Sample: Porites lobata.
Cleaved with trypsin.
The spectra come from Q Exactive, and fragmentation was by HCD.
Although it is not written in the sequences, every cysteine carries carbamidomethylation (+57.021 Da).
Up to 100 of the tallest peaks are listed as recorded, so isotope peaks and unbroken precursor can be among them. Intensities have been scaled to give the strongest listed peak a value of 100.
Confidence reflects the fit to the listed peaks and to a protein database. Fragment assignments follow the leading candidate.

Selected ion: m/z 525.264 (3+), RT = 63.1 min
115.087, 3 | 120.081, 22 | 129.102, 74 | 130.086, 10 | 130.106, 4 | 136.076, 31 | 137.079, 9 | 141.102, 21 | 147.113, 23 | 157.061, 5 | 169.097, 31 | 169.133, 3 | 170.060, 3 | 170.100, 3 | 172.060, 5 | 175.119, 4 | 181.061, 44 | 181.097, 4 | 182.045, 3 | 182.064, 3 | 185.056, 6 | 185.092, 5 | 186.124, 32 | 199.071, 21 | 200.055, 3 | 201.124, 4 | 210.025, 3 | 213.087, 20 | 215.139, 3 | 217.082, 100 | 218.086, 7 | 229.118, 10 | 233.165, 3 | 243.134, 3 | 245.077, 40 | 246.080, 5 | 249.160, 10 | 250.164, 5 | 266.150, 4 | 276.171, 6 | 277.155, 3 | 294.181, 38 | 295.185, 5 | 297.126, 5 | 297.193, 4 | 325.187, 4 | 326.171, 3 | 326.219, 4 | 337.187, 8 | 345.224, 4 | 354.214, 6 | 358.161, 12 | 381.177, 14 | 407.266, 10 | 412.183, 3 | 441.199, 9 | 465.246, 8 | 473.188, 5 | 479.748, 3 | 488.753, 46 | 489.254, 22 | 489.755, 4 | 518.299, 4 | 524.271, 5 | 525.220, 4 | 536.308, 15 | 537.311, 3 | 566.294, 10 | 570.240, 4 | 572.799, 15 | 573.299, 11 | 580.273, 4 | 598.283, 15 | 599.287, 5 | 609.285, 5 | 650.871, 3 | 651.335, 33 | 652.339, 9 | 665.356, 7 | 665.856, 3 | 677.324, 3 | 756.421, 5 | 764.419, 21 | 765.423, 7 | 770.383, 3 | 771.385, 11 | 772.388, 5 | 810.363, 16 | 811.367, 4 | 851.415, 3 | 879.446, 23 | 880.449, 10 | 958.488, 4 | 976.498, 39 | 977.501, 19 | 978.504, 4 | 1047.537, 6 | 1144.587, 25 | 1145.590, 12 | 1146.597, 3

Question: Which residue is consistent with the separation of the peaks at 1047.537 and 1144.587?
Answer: Spacing 97.050 -> proline (P), residue mass 97.053.

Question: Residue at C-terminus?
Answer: Lysine (K)

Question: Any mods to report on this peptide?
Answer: No modifications to list.

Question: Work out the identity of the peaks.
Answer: y1 147.113; y2 294.181; y3 407.266; y4 536.308; y5 651.335; y5(2+) 326.171; y6 764.419; y7 879.446; y8 976.498; y8(2+) 488.753; y9 1047.537; y10 1144.587; y10(2+) 572.799; y12(2+) 665.356; b2 245.077; b6 598.283; b8 810.363; y1-H2O 129.102; y1-NH3 130.086; y2-H2O 276.171; y2-NH3 277.155; y4-H2O 518.299; y8-H2O 958.488; y8-H2O(2+) 479.748; b4-H2O 412.183; b6-H2O 580.273; b7-H2O 677.324; a2 217.082; internal-PA-CO 141.102; internal-PA 169.097; internal-PD-CO 185.092; internal-GK 186.124; internal-DL-CO 201.124; internal-PD 213.087; internal-EI-CO 215.139; internal-DL 229.118; internal-EI 243.134; internal-PAP 266.150; internal-KPA 297.193; internal-GKPA 354.214; internal-LDE 358.161; internal-PAPD 381.177; internal-PDLD 441.199; internal-DLDE 473.188; internal-PDLDE 570.240; internal-PAPDLD 609.285; imm F 120.081; y1-H2O M+1 130.106; internal-PA M+1 170.100; a2 M+1 218.086; b2 M+1 246.080; y2 M+1 295.185; y8(2+) M+1 489.254; y8(2+) M+2 489.755; y4 M+1 537.311; y10(2+) M+1 573.299; b6 M+1 599.287; y5 M+1 652.339; y12(2+) M+1 665.856; y6 M+1 765.423; b8 M+1 811.367; y7 M+1 880.449; y8 M+1 977.501; y8 M+2 978.504; y10 M+1 1145.590; y10 M+2 1146.597

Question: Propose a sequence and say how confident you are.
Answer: DEGKPAPDLDEIFK
Confidence: 99%

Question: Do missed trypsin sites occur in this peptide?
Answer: The peptide contains none.

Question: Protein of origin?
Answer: Glutathione S-transferase (PLOB_00001228, A0ABN8Q2C5), residues 178 to 191.